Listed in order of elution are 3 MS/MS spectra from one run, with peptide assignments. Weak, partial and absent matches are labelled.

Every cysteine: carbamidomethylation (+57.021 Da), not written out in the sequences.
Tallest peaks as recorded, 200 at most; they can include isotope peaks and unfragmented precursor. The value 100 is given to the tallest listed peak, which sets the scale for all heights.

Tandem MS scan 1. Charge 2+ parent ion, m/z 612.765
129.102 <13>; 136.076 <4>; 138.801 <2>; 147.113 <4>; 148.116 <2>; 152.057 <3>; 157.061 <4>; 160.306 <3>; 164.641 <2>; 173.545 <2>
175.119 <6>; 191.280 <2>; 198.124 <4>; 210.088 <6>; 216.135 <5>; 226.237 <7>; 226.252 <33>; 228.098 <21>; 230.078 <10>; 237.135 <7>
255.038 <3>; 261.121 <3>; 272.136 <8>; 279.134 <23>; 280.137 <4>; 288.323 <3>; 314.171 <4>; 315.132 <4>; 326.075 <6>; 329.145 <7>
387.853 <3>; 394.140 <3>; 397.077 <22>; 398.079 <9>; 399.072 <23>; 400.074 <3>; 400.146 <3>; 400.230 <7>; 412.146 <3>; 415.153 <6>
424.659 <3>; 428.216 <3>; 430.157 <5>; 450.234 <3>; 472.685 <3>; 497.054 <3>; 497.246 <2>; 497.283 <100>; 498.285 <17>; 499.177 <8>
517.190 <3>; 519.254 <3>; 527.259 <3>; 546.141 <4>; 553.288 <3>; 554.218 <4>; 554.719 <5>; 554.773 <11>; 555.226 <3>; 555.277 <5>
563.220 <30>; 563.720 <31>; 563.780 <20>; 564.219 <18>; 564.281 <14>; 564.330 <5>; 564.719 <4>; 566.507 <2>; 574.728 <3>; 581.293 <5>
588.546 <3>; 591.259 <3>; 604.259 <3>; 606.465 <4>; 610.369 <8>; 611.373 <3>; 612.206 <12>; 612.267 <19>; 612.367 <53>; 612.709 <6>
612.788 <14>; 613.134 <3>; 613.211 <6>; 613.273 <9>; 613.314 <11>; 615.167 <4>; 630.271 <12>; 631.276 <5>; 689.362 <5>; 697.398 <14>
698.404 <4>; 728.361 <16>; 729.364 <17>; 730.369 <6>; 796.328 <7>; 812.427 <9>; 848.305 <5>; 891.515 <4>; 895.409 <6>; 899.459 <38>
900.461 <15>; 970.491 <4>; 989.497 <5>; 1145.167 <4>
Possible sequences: {"S(ph)SASDSLPPQR": "weak", "SS(ph)ASDSLPPQR": "very weak"}
The doubt is over which residue is modified.
Labelled peaks, taking the likeliest candidate: 175.12 y1, 400.23 y3, 497.28 y4, 610.37 y5, 697.40 y6, 812.43 y7, 899.46 y8, 450.23 y8(2+), 970.49 y9, 255.04 b2, 326.08 b3, 615.17 b6, 157.06 b2-H3PO4, 228.10 b3-H3PO4, 315.13 b4-H3PO4, 430.16 b5-H3PO4, 517.19 b6-H3PO4, 630.27 b7-H3PO4, 563.78 parent-H3PO4(2+), 604.26 parent-NH3(2+), 498.29 y4 13C, 564.28 parent-H3PO4(2+) 13C, 611.37 y5 13C, 631.28 b7-H3PO4 13C, 698.40 y6 13C, 900.46 y8 13C

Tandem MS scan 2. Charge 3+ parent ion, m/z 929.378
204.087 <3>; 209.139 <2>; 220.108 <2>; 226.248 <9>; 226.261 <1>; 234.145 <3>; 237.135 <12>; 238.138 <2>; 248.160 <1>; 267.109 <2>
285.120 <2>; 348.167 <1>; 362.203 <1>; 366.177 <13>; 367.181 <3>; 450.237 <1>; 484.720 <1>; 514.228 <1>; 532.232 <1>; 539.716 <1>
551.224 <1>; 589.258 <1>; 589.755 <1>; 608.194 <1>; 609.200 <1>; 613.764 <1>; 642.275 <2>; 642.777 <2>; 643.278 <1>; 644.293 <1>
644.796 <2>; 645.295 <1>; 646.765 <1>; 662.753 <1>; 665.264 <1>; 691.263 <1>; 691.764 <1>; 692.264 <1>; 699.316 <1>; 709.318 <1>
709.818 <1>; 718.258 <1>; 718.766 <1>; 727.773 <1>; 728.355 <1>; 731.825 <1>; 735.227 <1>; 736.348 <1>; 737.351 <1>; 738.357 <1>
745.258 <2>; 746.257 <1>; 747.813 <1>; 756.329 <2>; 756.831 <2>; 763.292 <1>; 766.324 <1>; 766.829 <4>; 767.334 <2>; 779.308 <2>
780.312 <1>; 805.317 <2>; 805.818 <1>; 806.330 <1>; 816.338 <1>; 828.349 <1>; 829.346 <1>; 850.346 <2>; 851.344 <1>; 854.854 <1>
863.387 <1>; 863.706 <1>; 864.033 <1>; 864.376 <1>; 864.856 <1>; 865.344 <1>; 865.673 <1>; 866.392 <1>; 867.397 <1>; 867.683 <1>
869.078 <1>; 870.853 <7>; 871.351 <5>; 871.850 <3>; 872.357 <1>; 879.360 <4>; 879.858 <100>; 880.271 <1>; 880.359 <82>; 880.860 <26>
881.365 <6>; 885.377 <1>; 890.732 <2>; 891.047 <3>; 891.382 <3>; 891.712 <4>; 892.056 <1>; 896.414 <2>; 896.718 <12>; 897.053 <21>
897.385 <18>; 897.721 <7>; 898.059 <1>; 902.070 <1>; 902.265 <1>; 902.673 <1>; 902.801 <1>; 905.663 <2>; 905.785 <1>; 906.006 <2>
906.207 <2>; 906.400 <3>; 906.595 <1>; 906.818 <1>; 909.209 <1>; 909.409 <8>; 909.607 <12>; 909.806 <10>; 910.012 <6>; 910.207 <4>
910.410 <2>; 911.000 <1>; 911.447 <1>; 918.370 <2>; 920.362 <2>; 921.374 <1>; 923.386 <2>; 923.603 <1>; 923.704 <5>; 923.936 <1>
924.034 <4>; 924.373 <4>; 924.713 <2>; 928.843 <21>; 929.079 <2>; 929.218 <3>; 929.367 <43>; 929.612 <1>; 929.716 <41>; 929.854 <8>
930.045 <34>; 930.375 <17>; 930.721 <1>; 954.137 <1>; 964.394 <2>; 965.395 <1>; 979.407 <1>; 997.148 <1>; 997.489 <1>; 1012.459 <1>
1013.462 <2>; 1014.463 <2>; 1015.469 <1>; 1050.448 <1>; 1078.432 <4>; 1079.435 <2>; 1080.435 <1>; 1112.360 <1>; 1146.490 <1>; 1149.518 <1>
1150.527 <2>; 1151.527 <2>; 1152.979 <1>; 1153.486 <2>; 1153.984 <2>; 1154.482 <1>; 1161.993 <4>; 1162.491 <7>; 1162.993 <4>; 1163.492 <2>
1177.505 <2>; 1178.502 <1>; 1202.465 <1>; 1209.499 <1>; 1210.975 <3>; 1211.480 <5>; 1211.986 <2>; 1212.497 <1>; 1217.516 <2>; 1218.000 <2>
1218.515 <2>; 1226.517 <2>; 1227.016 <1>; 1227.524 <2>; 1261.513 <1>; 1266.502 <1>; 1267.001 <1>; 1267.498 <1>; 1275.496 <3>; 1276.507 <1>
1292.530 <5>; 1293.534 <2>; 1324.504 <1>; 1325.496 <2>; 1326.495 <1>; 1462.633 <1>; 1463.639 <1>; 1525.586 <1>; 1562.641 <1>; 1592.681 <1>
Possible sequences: {"VHEPGS(ph)HNQEEGIDVNNANNHEHE": "very strong"}
Chemical formula: C109H161N38O47P
Stretches of unproven order: V1-H2, P4-S6, H7-E11, H21-E22, H23-E24
Labelled peaks: 285.12 y2, 551.22 y4, 665.26 y5, 779.31 y6, 850.35 y7, 964.39 y8, 1078.43 y9, 539.72 y9(2+), 1177.51 y10, 589.26 y10(2+), 1292.53 y11, 646.77 y11(2+), 1462.63 y13, 731.83 y13(2+), 1050.45 y18(2+), 1210.98 y21(2+), 1275.50 y22(2+), 237.14 b2, 366.18 b3, 1324.50 b11, 662.75 b11(2+), 691.26 b12(2+), 747.81 b13(2+), 805.32 b14(2+), 854.85 b15(2+), 267.11 y2-H2O, 1161.99 y21-H3PO4(2+), 1202.47 y21-NH3(2+), 1266.50 y22-H2O(2+), 348.17 b3-H2O, 484.72 b9-H3PO4(2+), 1226.52 b11-H3PO4, 613.76 b11-H3PO4(2+), 642.28 b12-H3PO4(2+), 756.33 b14-H3PO4(2+), 1012.46 b19-H3PO4(2+), 209.14 a2, 896.72 parent-H3PO4(3+), 923.39 parent-H2O(3+), 923.70 parent-NH3(3+), 238.14 b2 13C, 367.18 b3 13C, 589.76 y10(2+) 13C, 642.78 b12-H3PO4(2+) 13C, 643.28 b12-H3PO4(2+) 13C2, 691.76 b12(2+) 13C, 692.26 b12(2+) 13C2, 756.83 b14-H3PO4(2+) 13C, 780.31 y6 13C, 805.82 b14(2+) 13C, 851.34 y7 13C, 897.05 parent-H3PO4(3+) 13C, 897.39 parent-H3PO4(3+) 13C2, 897.72 parent-H3PO4(3+) 13C3, 924.03 parent-NH3(3+) 13C, 924.37 parent-NH3(3+) 13C2, 924.71 parent-NH3(3+) 13C3, 965.40 y8 13C, 1079.44 y9 13C, 1080.44 y9 13C2, 1162.49 y21-H3PO4(2+) 13C, 1162.99 y21-H3PO4(2+) 13C2, 1163.49 y21-H3PO4(2+) 13C3, 1178.50 y10 13C, 1211.48 y21(2+) 13C, 1211.99 y21(2+) 13C2, 1212.50 y21(2+) 13C3, 1227.52 b11-H3PO4 13C, 1267.00 y22-H2O(2+) 13C, 1267.50 y22-H2O(2+) 13C2, 1293.53 y11 13C, 1463.64 y13 13C

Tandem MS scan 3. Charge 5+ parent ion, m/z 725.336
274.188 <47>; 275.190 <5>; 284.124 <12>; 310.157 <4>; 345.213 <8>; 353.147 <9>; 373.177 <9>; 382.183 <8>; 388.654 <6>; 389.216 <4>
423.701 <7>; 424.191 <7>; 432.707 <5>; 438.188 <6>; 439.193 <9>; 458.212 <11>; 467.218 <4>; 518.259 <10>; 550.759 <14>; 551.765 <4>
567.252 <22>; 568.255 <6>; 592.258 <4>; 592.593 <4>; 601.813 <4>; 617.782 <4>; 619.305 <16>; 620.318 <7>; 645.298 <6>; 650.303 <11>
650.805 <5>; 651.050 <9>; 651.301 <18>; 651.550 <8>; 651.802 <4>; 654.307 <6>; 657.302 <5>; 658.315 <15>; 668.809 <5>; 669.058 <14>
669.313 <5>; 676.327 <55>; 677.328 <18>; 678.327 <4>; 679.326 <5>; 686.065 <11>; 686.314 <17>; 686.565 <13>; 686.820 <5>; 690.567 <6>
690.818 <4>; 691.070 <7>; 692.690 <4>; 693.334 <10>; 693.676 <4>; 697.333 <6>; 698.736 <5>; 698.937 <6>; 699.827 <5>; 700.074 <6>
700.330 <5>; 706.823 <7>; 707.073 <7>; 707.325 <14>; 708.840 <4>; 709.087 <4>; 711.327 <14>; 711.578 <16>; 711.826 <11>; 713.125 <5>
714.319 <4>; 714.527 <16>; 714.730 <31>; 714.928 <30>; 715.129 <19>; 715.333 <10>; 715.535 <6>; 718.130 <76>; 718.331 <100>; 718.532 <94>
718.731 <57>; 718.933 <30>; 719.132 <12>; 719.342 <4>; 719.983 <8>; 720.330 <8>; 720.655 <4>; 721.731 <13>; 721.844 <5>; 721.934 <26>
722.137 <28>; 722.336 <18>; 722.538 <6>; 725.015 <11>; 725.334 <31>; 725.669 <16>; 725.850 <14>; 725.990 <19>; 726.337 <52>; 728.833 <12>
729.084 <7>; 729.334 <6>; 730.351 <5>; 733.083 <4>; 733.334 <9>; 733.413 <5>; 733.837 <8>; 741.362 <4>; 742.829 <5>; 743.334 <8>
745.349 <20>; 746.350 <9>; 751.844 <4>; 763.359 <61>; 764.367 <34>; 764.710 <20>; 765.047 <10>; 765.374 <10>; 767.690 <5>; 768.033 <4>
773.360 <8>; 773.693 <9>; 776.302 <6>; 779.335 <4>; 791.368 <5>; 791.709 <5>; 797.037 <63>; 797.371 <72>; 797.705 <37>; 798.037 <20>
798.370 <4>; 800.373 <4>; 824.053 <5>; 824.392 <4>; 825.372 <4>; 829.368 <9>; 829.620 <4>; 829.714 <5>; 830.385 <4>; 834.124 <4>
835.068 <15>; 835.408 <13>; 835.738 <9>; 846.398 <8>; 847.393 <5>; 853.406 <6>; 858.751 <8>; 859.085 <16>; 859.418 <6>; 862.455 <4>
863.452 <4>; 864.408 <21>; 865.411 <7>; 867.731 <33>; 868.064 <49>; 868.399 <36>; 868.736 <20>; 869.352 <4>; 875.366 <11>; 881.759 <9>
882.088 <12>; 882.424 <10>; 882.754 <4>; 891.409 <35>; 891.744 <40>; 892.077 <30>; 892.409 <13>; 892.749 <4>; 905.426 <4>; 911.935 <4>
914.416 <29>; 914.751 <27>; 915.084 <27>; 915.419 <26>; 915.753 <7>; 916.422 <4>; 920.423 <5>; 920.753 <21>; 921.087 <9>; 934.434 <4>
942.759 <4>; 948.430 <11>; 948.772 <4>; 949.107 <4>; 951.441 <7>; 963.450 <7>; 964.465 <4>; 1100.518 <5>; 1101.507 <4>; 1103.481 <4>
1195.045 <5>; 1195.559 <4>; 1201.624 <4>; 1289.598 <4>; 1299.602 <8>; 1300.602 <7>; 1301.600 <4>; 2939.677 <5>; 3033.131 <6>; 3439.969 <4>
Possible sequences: {"SDVHQPDALHPDGDKPRVSS(ph)VAPDASTSGTEDVR": "weak", "SDVHQPDALHPDGDKPRVS(ph)SVAPDASTSGTEDVR": "weak"}
The doubt is over which residue is modified.
Labelled peaks, taking the likeliest candidate: 274.19 y2, 389.22 y3, 518.26 y4, 619.31 y5, 310.16 y5(2+), 676.33 y6, 763.36 y7, 382.18 y7(2+), 864.41 y8, 432.71 y8(2+), 951.44 y9, 617.78 y12(2+), 439.19 b4, 567.25 b5, 779.34 b7, 963.45 b9, 1100.52 b10, 550.76 b10(2+), 742.83 b14(2+), 773.36 b21(3+), 1195.05 b22(2+), 797.04 b22(3+), 867.73 b24(3+), 891.41 b25(3+), 920.42 b26(3+), 658.32 y6-H2O, 745.35 y7-H2O, 373.18 y7-H2O(2+), 846.40 y8-H2O, 423.70 y8-H2O(2+), 424.19 y8-NH3(2+), 467.22 y9-H2O(2+), 948.43 y18-H2O(2+), 284.12 b3-H2O, 721.73 parent-H2O(5+), 721.93 parent-NH3(5+), 725.33 parent(5+), 275.19 y2 13C, 568.26 b5 13C, 677.33 y6 13C, 678.33 y6 13C2, 722.14 parent-NH3(5+) 13C, 722.34 parent-NH3(5+) 13C2, 722.54 parent-NH3(5+) 13C3, 743.33 b14(2+) 13C, 746.35 y7-H2O 13C, 764.37 y7 13C, 765.37 y7 13C2, 773.69 b21(3+) 13C, 797.37 b22(3+) 13C, 797.71 b22(3+) 13C2, 798.04 b22(3+) 13C3, 865.41 y8 13C, 868.06 b24(3+) 13C, 868.40 b24(3+) 13C2, 868.74 b24(3+) 13C3, 891.74 b25(3+) 13C, 892.08 b25(3+) 13C2, 892.41 b25(3+) 13C3

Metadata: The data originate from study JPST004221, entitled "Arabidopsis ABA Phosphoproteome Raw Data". The sample was obtained from Arabidopsis thaliana. Phosphopeptides enriched by HAMMOC (hydroxy acid-modified metal oxide chromatography); label-free quantification by data-dependent acquisition on a Q Exactive. Recorded for this sample: strain: Col-0; genotype: wild type; material: shoot; treatment: abscisic acid (ABA); dose: 50 µM; time: 90 min; extract: phosphopeptide enrichment (HAMMOC). The sample was digested using trypsin. Instrument used: Q Exactive. Fragmentation used: HCD.